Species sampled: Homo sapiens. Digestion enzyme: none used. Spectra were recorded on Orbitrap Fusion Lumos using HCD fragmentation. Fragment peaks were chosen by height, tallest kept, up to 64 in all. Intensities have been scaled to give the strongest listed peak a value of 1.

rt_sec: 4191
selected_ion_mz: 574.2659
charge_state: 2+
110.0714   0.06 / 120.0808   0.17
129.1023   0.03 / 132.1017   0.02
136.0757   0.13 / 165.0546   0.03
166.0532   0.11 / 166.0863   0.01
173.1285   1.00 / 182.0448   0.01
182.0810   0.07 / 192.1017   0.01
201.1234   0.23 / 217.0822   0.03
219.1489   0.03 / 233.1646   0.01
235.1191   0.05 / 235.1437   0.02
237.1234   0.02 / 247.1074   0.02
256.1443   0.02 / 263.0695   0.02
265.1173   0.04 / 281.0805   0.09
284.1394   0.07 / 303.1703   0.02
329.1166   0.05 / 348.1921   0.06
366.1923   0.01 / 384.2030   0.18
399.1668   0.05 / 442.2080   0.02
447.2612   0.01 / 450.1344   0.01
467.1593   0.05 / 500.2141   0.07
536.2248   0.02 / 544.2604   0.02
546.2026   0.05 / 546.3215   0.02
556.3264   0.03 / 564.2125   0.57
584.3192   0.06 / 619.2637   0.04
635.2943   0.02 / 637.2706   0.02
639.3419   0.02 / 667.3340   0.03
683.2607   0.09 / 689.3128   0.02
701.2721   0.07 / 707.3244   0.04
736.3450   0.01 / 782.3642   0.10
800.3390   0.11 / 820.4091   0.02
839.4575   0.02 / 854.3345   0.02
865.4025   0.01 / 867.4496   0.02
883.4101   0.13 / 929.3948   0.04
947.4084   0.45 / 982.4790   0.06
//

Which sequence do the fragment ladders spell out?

The precursor ion (m/z 574.2659, charge 2+) has a neutral mass of 1146.517 Da.

Starting from water plus a proton (19.018), the y series reads from the C-terminus:
y1 166.0532: +147.0354 = M(+15.99)
y2 281.0805: +115.0273 = D
y3 467.1593: +186.0788 = W
y4 564.2125: +97.0532 = P
y5 701.2721: +137.0596 = H
y6 800.3390: +99.0669 = V
y7 947.4084: +147.0694 = F
How far from the last y ion to MH+? 200.12 = a gap that fits L/I + S, or T + V (order open)

b ions, from the N-terminus, starting at a proton (1.007):
b2 201.1234: +200.1161 = a gap that fits L/I + S, or T + V (order open)
b3 348.1921: +147.0687 = F
b4 447.2612: +99.0691 = V
b5 584.3192: +137.0580 = H
b7 867.4496: +283.1304 = a gap that fits P + W (order open)
b8 982.4790: +115.0294 = D
Subtracting water and the last b ion from MH+: 147.03 = M(+15.99)

That gives (200.1161 Da)FVHPWDM(ox); these steps do not settle the rest.

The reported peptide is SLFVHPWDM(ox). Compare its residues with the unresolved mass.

200.1161 Da is SL, whose residues add up to 200.116.
Whole peptide: calculated 1146.517 Da, measured 1146.517.

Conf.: 99%
Fragment matches: imm(H) (110.07) | imm(F) (120.08) | y1 (166.05) | a2 (173.13) | b2 (201.12) | y2-CH4SO (217.08) | internal-HP (235.12) | internal-PW-CO (256.14) | y2-H2O (263.07) | y2 (281.08) | internal-PW (284.14) | b3 (348.19) | internal-FVH (384.20) | internal-PWD (399.17) | b4 (447.26) | y3 (467.16) | y4-CH4SO (500.21) | internal-HPWD (536.22) | y4-H2O (546.20) | a5 (556.33) | y4 (564.21) | b5 (584.32) | y5-CH4SO (637.27) | y5-H2O (683.26) | y5 (701.27) | y6-CH4SO (736.35) | y6 (800.34) | a7 (839.46) | b7 (867.45) | y7-CH4SO (883.41) | y7-H2O (929.39) | y7 (947.41) | b8 (982.48)